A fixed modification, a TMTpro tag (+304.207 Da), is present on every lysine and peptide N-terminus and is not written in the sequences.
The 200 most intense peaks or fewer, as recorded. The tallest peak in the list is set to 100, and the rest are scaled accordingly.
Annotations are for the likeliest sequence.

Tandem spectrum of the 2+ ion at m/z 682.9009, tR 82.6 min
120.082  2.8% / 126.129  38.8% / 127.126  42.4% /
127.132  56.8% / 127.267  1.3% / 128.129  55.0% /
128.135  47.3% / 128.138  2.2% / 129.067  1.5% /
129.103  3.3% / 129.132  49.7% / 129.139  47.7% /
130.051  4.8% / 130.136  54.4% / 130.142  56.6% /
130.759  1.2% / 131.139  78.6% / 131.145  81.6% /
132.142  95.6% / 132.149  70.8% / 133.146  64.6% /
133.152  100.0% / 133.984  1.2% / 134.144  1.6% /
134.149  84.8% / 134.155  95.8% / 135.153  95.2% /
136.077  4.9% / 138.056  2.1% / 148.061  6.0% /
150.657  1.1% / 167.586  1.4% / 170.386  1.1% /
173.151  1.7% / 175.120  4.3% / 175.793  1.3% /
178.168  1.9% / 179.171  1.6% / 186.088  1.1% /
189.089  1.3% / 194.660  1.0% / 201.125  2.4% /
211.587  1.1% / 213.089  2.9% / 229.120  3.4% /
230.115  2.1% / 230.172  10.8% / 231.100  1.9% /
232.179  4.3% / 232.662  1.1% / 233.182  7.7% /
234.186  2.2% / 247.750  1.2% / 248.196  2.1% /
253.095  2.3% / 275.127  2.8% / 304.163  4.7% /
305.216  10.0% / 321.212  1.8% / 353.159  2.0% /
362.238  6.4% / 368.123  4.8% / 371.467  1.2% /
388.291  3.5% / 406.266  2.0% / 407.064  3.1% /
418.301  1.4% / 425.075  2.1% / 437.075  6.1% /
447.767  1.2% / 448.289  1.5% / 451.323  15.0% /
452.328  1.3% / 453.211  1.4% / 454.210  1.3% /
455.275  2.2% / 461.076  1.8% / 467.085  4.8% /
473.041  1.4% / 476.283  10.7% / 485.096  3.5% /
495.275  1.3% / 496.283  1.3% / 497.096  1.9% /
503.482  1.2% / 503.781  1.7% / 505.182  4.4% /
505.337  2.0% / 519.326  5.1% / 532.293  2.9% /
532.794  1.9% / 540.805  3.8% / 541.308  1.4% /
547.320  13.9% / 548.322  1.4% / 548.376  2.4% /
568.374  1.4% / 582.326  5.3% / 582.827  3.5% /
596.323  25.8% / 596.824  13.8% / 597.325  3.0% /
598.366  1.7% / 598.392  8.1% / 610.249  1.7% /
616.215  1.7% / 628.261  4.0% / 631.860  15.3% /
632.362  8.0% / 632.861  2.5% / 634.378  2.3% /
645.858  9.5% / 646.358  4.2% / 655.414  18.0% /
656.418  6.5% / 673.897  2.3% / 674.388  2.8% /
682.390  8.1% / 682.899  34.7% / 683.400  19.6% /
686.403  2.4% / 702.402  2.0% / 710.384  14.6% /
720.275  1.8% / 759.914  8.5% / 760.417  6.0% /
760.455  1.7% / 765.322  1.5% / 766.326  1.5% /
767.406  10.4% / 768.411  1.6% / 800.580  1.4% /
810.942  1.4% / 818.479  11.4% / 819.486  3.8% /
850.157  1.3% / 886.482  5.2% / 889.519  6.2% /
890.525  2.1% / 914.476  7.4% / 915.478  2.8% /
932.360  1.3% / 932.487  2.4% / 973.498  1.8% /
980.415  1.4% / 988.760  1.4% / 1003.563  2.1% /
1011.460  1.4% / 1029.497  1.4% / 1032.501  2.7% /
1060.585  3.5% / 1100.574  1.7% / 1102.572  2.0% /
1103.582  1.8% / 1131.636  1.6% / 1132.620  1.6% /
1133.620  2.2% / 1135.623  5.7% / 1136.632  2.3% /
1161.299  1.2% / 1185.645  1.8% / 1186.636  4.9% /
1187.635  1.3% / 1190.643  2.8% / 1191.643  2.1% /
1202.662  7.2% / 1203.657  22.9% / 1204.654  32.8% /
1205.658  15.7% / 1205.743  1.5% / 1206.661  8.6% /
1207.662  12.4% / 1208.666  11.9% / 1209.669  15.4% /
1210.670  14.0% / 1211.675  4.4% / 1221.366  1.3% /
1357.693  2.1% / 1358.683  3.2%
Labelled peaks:
120.082 imm F
126.129 tag reporter
127.126 tag reporter
127.132 tag reporter
128.129 tag reporter
128.135 tag reporter
128.138 tag reporter
129.132 tag reporter
129.139 tag reporter
130.136 tag reporter
130.142 tag reporter
131.139 tag reporter
131.145 tag reporter
132.142 tag reporter
132.149 tag reporter
133.146 tag reporter
133.152 tag reporter
134.144 tag reporter
134.149 tag reporter
134.155 tag reporter
135.153 tag reporter
136.077 imm Y
305.216 whole tag
362.238 b1
448.289 a2
451.323 y1
452.328 y1 isotope
476.283 b2
519.326 a3
547.320 b3
548.322 b3 isotope
598.392 y2
655.414 y3
656.418 y3 isotope
673.897 precursor-18^2+
674.388 precursor-17^2+
682.390 a4
682.899 precursor^2+
683.400 precursor^2+ isotope
710.384 b4
767.406 b5
768.411 b5 isotope
818.479 y4
819.486 y4 isotope
886.482 a6
889.519 y5
890.525 y5 isotope
914.476 b6
915.478 b6 isotope
1003.563 y6
Best match: GNAYGFK
Confidence: near certain, 99%
Runners-up: nothing close
Mods: only the fixed ones | Chemical formula: C51[13C]14H99N11[15N]4O16 | Monoisotopic mass: 1363.7745 Da | Bond coverage: 6 of 6 | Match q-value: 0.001 | Measured neutral mass: 1363.787 Da

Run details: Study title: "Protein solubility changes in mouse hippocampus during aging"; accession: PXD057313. Sample organism: Mus musculus. Recorded for this sample: run type: fraction series; material: hippocampus; fraction: 7. Protease used: trypsin. The fragmentation method was HCD, and the measurements were made on Orbitrap Exploris 480.